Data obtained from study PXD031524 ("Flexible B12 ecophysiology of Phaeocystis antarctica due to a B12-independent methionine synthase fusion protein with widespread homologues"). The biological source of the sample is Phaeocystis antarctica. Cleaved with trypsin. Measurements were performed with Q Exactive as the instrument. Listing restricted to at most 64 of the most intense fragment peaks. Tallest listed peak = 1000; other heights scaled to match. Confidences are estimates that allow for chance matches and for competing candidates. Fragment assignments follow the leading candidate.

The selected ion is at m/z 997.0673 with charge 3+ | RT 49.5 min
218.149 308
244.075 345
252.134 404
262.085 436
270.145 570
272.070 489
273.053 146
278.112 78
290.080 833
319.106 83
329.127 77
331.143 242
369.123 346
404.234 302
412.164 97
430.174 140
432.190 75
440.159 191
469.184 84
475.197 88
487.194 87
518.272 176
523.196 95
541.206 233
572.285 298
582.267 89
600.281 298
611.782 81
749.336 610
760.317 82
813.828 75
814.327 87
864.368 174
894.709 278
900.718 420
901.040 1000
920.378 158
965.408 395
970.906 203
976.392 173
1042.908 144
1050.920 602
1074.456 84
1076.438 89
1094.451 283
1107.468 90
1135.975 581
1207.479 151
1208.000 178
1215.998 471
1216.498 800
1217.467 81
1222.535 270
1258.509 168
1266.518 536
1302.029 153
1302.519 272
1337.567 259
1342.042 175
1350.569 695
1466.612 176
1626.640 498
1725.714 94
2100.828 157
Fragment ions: y8 at 965.408, y9 +E at 1094.451, y10 +K at 1222.535, y11 +D at 1337.567, y12 +E at 1466.612, y13 +C[+57.0215] at 1626.640, y13(2+) at 813.828, y14 +V at 1725.714, y15(2+) +N at 920.378, y16(2+) +T at 970.906, y17 +C[+57.0215] at 2100.828, y17(2+) at 1050.920, y18(2+) +I at 1107.468, y19(2+) +G at 1135.975, y20(2+) +C[+57.0215] at 1215.998, y21(2+) +T at 1266.518, y22(2+) +A at 1302.029, y23(2+) +P at 1350.569, y23(3+) at 900.718, b2 +EC[+57.0215] at 290.080, y9-H2O at 1076.438, y20-NH3(2+) at 1207.479, y23-NH3(2+) at 1342.042, b2-H2O at 272.070, b3-H2O at 369.123, b4-H2O at 440.159, b5-H2O at 541.206, a2 at 262.085, y13(2+) M+1 at 814.327, y20(2+) M+1 at 1216.498, y22(2+) M+1 at 1302.519
Call: EC[+57.0215]PATC[+57.0215]GIC[+57.0215]TNVC[+57.0215]EDKETDC[+57.0215]ANWAQ [0.90]
Modifications: carbamidomethylation on C2, carbamidomethylation on C6, carbamidomethylation on C9, carbamidomethylation on C13 and carbamidomethylation on C20
Elemental formula: C117H181N35O47S5
Error: +11.6 ppm
Explained intensity: 59%
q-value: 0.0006
Taxon: Phaeocystis antarctica
Peptide ends: one end was not made by the enzyme